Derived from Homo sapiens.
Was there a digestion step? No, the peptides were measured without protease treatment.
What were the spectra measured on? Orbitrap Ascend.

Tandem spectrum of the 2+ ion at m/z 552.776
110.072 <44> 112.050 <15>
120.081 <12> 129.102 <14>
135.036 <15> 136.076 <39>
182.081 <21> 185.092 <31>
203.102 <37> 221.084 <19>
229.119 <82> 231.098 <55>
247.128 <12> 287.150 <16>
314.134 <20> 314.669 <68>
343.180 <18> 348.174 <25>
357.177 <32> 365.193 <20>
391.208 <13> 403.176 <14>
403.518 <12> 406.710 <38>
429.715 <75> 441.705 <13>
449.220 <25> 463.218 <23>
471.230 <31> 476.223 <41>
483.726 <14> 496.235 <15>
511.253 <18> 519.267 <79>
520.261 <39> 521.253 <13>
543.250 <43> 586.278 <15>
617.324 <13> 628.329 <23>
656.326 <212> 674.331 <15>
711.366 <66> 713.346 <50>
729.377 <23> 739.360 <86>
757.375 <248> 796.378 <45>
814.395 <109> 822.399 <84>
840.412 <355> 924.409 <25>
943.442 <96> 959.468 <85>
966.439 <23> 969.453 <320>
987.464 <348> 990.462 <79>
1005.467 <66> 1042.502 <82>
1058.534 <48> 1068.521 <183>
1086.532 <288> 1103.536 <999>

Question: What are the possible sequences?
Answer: FRSQHTTEV
Estimated probability: 0.99

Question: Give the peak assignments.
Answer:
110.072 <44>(H immonium) 112.050 <15>(unassigned)
120.081 <12>(F immonium) 129.102 <14>(unassigned)
135.036 <15>(unassigned) 136.076 <39>(unassigned)
182.081 <21>(unassigned) 185.092 <31>(unassigned)
203.102 <37>(unassigned) 221.084 <19>(unassigned)
229.119 <82>(y2-H2O) 231.098 <55>(unassigned)
247.128 <12>(y2) 287.150 <16>(b2-NH3)
314.134 <20>(unassigned) 314.669 <68>(unassigned)
343.180 <18>(unassigned) 348.174 <25>(y3)
357.177 <32>(unassigned) 365.193 <20>(unassigned)
391.208 <13>(b3) 403.176 <14>(unassigned)
403.518 <12>(unassigned) 406.710 <38>(unassigned)
429.715 <75>(b7²⁺) 441.705 <13>(unassigned)
449.220 <25>(y4) 463.218 <23>(unassigned)
471.230 <31>(unassigned) 476.223 <41>(unassigned)
483.726 <14>(unassigned) 496.235 <15>(unassigned)
511.253 <18>(unassigned) 519.267 <79>(b4)
520.261 <39>(unassigned) 521.253 <13>(unassigned)
543.250 <43>(unassigned) 586.278 <15>(y5)
617.324 <13>(unassigned) 628.329 <23>(a5)
656.326 <212>(b5) 674.331 <15>(unassigned)
711.366 <66>(unassigned) 713.346 <50>(unassigned)
729.377 <23>(a6) 739.360 <86>(b6-H2O)
757.375 <248>(b6) 796.378 <45>(unassigned)
814.395 <109>(unassigned) 822.399 <84>(unassigned)
840.412 <355>(b7-H2O) 924.409 <25>(unassigned)
943.442 <96>(unassigned) 959.468 <85>(a8)
966.439 <23>(unassigned) 969.453 <320>(b8-H2O)
987.464 <348>(b8) 990.462 <79>(unassigned)
1005.467 <66>(unassigned) 1042.502 <82>(unassigned)
1058.534 <48>(unassigned) 1068.521 <183>(unassigned)
1086.532 <288>(unassigned) 1103.536 <999>(unassigned)